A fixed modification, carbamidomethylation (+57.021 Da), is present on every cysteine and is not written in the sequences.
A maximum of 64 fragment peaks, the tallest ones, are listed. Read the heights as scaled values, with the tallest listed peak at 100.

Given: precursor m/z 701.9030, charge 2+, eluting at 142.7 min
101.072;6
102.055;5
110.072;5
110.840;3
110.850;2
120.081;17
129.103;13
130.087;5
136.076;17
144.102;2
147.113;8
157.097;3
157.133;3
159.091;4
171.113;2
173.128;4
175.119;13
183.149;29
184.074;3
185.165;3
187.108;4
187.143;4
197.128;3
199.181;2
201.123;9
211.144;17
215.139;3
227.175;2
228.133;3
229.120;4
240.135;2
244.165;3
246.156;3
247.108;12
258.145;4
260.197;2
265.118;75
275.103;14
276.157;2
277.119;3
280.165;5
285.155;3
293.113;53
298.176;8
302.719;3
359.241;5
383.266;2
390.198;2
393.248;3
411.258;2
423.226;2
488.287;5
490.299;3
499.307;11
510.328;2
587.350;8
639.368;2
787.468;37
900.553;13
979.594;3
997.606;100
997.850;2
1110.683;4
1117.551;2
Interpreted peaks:
y1 +R	175.119
y2 +A	246.156
y3 +L	359.241
y4 +E	488.287
y5 +V	587.350
y7 +SL	787.468
y8 +L	900.553
y9 +P	997.606
y9++	499.307
y10 +I	1110.683
b2 +EY	293.113
y9-H2O	979.594
y9-H2O++	490.299
b2-H2O	275.103
a1	102.055
a2	265.118
internal LS-CO	173.128
internal IP-CO	183.149
internal LS	201.123
internal IP	211.144
internal VE	229.120
internal PLS-H2O	280.165
internal PLS	298.176
internal IPLS	411.258
internal PLSLV	510.328
internal PLSLVE	639.368
imm Y	136.076
Leading candidate: EYIPLSLVELAR (confident)
Modified residues: none; Share of listed intensity explained: 75%; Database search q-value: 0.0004; Source protein: Large ribosomal subunit protein uL15m (mrpl-15, Q9BPN6); Species: Caenorhabditis elegans; Precursor neutral mass: 1401.791 Da; Residues the ladder does not order: E1-Y2, S6-L7

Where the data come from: The study's record names Caenorhabditis elegans and Homo sapiens. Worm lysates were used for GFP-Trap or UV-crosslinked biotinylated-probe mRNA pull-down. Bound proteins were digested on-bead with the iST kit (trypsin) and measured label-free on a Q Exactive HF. Proteins were proteolysed with trypsin. Instrument = Q Exactive HF; fragmentation = HCD.